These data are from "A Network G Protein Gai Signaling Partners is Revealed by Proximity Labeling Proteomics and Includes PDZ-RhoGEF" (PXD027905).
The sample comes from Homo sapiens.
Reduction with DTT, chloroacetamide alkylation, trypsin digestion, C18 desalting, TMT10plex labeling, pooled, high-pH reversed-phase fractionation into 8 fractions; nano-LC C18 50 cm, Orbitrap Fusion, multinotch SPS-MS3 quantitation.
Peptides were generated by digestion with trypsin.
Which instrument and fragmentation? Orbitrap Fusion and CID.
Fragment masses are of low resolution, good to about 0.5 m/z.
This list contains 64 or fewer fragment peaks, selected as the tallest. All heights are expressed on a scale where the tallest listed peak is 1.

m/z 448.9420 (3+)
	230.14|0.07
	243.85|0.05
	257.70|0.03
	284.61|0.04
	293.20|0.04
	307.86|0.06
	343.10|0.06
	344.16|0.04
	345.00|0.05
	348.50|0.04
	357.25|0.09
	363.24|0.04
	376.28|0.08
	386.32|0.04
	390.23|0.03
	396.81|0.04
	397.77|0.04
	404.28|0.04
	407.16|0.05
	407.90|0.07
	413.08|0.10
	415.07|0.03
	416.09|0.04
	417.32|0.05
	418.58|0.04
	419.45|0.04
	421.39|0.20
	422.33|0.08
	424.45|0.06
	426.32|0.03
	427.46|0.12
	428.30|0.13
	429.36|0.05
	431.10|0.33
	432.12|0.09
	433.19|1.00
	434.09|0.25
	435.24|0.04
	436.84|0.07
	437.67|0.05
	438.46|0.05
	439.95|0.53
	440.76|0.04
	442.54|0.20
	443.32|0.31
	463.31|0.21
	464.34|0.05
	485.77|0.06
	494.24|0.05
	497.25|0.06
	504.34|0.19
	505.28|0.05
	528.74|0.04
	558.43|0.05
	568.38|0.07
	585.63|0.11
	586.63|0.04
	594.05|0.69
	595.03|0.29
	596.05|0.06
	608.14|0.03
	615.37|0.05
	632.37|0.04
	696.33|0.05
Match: [+229.1629]-RQAQQAGK[+229.1629]
Est. probability: 99%
Elemental formula: C51[13C]8H103N17[15N]2O16; Calculated mass: 1343.8039 Da; Matched intensity: 32%; Bonds covered: 5 of 7; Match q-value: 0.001; Protein match: Enhancer of rudimentary homolog (ERH, P84090); Location: 97-104; Taxon: Homo sapiens; Neutral mass: 1343.804 Da; Residues the ladder does not order: Q2-Q4
Ions assigned:
	230.14|0.07 (none)
	243.85|0.05 (none)
	257.70|0.03 (none)
	284.61|0.04 (none)
	293.20|0.04 (none)
	307.86|0.06 (none)
	343.10|0.06 (none)
	344.16|0.04 (none)
	345.00|0.05 (none)
	348.50|0.04 (none)
	357.25|0.09 (b4^2)
	363.24|0.04 (none)
	376.28|0.08 (y1)
	386.32|0.04 (b1)
	390.23|0.03 (none)
	396.81|0.04 (none)
	397.77|0.04 (none)
	404.28|0.04 (none)
	407.16|0.05 (none)
	407.90|0.07 (none)
	413.08|0.10 (none)
	415.07|0.03 (none)
	416.09|0.04 (none)
	417.32|0.05 (none)
	418.58|0.04 (none)
	419.45|0.04 (none)
	421.39|0.20 (b5^2)
	422.33|0.08 (none)
	424.45|0.06 (none)
	426.32|0.03 (none)
	427.46|0.12 (none)
	428.30|0.13 (none)
	429.36|0.05 (none)
	431.10|0.33 (none)
	432.12|0.09 (none)
	433.19|1.00 (y2)
	434.09|0.25 (y2 iso1)
	435.24|0.04 (none)
	436.84|0.07 (none)
	437.67|0.05 (none)
	438.46|0.05 (none)
	439.95|0.53 (none)
	440.76|0.04 (none)
	442.54|0.20 (none)
	443.32|0.31 (p-H2O^3)
	463.31|0.21 (none)
	464.34|0.05 (none)
	485.77|0.06 (none)
	494.24|0.05 (none)
	497.25|0.06 (none)
	504.34|0.19 (y3)
	505.28|0.05 (y3 iso1)
	528.74|0.04 (none)
	558.43|0.05 (none)
	568.38|0.07 (none)
	585.63|0.11 (none)
	586.63|0.04 (none)
	594.05|0.69 (none)
	595.03|0.29 (none)
	596.05|0.06 (none)
	608.14|0.03 (none)
	615.37|0.05 (none)
	632.37|0.04 (y4)
	696.33|0.05 (none)